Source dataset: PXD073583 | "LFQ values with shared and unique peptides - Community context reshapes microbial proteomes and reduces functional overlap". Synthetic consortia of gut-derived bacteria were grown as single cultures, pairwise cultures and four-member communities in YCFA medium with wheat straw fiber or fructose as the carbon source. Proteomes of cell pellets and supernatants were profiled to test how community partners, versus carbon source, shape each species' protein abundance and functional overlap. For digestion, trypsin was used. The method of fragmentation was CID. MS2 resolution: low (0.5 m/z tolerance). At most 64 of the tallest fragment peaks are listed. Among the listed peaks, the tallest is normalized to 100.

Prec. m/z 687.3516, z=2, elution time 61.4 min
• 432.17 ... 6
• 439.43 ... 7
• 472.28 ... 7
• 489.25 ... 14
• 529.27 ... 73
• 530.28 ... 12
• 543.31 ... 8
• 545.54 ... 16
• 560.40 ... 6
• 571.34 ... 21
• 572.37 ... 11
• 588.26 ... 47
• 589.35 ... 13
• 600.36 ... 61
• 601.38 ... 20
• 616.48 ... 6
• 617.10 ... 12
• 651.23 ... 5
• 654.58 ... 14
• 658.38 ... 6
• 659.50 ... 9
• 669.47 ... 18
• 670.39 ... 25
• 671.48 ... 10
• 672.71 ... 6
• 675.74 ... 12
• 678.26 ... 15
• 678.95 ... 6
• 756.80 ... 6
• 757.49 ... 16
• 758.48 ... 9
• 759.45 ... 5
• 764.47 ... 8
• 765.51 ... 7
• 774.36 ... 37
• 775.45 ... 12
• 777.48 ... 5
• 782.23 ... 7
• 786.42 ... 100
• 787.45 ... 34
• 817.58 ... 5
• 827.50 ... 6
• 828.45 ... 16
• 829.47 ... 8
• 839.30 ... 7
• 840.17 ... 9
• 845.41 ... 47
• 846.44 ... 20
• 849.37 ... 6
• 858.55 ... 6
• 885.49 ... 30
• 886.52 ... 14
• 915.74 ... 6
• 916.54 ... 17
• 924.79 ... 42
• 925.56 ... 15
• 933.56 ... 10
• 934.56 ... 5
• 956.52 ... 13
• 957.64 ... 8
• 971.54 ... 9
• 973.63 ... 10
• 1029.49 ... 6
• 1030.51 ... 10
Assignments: 432.17 = y4, 529.27 = y5, 600.36 = y6, 786.42 = y7, 885.49 = y8, 956.52 = y9, 489.25 = b5, 588.26 = b6, 774.36 = b7, 845.41 = b8, 472.28 = b5-NH3, 571.34 = b6-NH3, 827.50 = b8-H2O, 828.45 = b8-NH3, 560.40 = a6, 1029.49 = a10, 678.26 = parent-H2O++, 530.28 = y5 M+1, 572.37 = b6-NH3 M+1, 589.35 = b6 M+1, 601.38 = y6 M+1, 775.45 = b7 M+1, 787.45 = y7 M+1, 829.47 = b8-NH3 M+1, 846.44 = b8 M+1, 886.52 = y8 M+1, 957.64 = y9 M+1
Possible identities:
* GVNFAVWAPDAAR [high]
Modified residues: none
Mass error: -0.1 ppm
Matched intensity: 63%
Cleavages seen: 6 of 12
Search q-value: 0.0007
Taxon: Butyrivibrio fibrisolvens
Neutral mass: 1372.689 Da